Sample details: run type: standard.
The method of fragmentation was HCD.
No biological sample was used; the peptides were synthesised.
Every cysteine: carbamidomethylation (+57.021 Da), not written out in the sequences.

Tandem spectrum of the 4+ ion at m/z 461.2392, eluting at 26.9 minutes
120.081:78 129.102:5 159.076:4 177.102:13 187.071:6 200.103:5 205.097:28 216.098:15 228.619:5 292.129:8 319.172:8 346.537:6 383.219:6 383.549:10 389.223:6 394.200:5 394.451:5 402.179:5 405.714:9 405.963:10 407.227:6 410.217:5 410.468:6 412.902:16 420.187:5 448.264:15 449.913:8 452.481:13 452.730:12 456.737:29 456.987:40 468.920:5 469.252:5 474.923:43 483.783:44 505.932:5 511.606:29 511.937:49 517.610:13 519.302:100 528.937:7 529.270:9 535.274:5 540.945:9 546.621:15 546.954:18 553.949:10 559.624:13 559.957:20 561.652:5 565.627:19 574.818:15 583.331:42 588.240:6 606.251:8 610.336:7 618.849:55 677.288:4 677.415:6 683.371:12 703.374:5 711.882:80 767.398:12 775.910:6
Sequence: FGSQGEAQAAIRGLHGSR - secure, 99%
Modifications: none
Precursor error: -0.8 ppm
Observed mass: 1840.928 Da
Stretches of unproven order: I11-L14, G16-R18
Peaks accounted for: 120.081 is Imm-F; 159.076 is int. GE-CO; 177.102 is a2; 187.071 is int. GE; 200.103 is int. AQ; 205.097 is b2; 216.098 is int. SQ; 228.619 is y4²⁺; 292.129 is b3; 319.172 is y3; 346.537 is y10³⁺; 389.223 is y11³⁺; 402.179 is b4-H2O; 410.217 is y16⁴⁺; 410.468 is y16⁴⁺+i; 412.902 is y12³⁺; 420.187 is b4; 448.264 is y8²⁺; 456.737 is parent-H2O⁴⁺; 456.987 is parent-NH3⁴⁺; 474.923 is y14³⁺; 483.783 is y9²⁺; 517.610 is y15³⁺; 519.302 is y10²⁺; 546.621 is y16³⁺; 546.954 is y16³⁺+i; 565.627 is y17³⁺; 574.818 is y11-NH3²⁺; 583.331 is y11²⁺; 588.240 is b6-H2O; 606.251 is b6; 610.336 is y12-NH3²⁺; 618.849 is y12²⁺; 677.288 is b7; 683.371 is y13²⁺; 703.374 is y14-NH3²⁺; 711.882 is y14²⁺; 767.398 is y15-NH3²⁺; 775.910 is y15²⁺